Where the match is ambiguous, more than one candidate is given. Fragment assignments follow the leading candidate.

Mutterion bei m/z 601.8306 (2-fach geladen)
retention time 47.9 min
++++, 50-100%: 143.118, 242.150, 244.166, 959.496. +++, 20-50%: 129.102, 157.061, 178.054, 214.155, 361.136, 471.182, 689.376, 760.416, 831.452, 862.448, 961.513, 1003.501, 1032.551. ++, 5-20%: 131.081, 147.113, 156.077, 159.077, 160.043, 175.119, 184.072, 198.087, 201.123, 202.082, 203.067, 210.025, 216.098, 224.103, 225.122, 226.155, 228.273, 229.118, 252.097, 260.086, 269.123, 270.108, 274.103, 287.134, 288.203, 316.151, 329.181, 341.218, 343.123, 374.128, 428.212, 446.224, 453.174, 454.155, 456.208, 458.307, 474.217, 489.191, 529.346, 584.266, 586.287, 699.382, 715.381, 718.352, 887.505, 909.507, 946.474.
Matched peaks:
147.113 → y1 +K
244.166 → y2 +P
715.381 → y6
862.448 → y7 +F
961.513 → y8 +V
1032.551 → y9 +A
242.150 → b2 +[Carbamidomethyl]-IA
341.218 → b3 +V
959.496 → b8
129.102 → y1-H2O
226.155 → y2-H2O
143.118 → a1
214.155 → a2
Interpretation: [Carbamidomethyl]-IAVFAERDPK - 70%
Observed mass: 1201.647 Da

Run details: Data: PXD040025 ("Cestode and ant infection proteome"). Source species: Temnothorax nylanderi. The enzyme used for digestion was trypsin. Acquired on Q Exactive HF with HCD.